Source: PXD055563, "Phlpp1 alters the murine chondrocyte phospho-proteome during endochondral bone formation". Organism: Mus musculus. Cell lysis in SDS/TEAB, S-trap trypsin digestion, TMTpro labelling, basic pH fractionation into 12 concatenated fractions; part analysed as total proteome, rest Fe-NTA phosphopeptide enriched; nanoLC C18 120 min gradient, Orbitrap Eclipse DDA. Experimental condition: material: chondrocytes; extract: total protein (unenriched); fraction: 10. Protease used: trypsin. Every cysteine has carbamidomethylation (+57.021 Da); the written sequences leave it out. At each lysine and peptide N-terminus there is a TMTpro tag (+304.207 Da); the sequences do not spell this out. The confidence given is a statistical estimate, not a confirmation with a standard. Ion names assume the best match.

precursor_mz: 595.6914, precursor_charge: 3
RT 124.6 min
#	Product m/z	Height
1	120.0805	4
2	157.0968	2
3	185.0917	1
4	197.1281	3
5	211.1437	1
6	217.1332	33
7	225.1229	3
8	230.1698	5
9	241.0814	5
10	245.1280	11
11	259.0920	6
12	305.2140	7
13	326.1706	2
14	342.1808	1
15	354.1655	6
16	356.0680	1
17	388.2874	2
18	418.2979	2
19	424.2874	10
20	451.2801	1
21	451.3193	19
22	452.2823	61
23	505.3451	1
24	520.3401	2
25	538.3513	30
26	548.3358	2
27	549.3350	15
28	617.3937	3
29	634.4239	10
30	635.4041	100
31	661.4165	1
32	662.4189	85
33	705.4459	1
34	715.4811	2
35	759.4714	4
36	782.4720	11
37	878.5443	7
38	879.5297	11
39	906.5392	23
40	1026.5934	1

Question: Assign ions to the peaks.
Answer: 120.0805 [imm F] | 157.0968 [internal PS-CO] | 185.0917 [internal PS] | 211.1437 [internal PL] | 217.1332 [internal PF-CO] | 245.1280 [internal PF] | 305.2140 [whole tag] | 342.1808 [internal PFP] | 424.2874 [a1] | 451.3193 [y1] | 452.2823 [b1] | 520.3401 [y2-H2O] | 538.3513 [y2] | 549.3350 [b2] | 617.3937 [y3-H2O] | 634.4239 [a3] | 635.4041 [y3] | 662.4189 [b3] | 759.4714 [b4] | 782.4720 [y4] | 878.5443 [a5] | 879.5297 [y5] | 906.5392 [b5] | 1026.5934 [y6]

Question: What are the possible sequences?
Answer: FPLPFPFPSK (confidence 99%)

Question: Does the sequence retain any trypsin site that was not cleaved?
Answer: It has none.